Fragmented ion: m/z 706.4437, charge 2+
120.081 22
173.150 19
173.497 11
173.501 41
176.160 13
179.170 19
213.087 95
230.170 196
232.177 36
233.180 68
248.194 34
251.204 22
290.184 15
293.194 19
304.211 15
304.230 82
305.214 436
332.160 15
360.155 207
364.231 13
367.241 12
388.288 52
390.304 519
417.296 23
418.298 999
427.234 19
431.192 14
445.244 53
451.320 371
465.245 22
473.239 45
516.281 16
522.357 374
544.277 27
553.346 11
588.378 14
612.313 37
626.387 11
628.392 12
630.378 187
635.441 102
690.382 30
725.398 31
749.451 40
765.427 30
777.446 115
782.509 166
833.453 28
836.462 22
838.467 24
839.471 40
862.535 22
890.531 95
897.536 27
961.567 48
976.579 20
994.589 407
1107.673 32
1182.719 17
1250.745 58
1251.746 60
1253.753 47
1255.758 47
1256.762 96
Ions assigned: 451.32 y1 | 522.36 y2 | 635.44 y3 | 782.51 y4 | 897.54 y5 | 994.59 y6 | 418.30 b1 | 630.38 b3 | 777.45 b4 | 890.53 b5 | 961.57 b6 | 976.58 y6-H2O | 390.30 a1 | 749.45 a4 | 862.54 a5 | 213.09 internal PD | 360.16 internal PDF | 473.24 internal PDFL | 544.28 internal PDFLA | 120.08 imm F | 305.21 whole tag
Best match: (+304.21)-LPDFLAK(+304.21)
How sure: moderate, 80%
Lower-ranked matches: (+304.21)-LPDFIAK(+304.21), very low, 20%
These differ only by I and L, which have the same mass.

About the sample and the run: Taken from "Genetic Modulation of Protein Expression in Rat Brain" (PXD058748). Source organism: Rattus norvegicus. Sample conditions: material: whole brain. Protein digestion was performed with trypsin. Instrument: Orbitrap Fusion, HCD.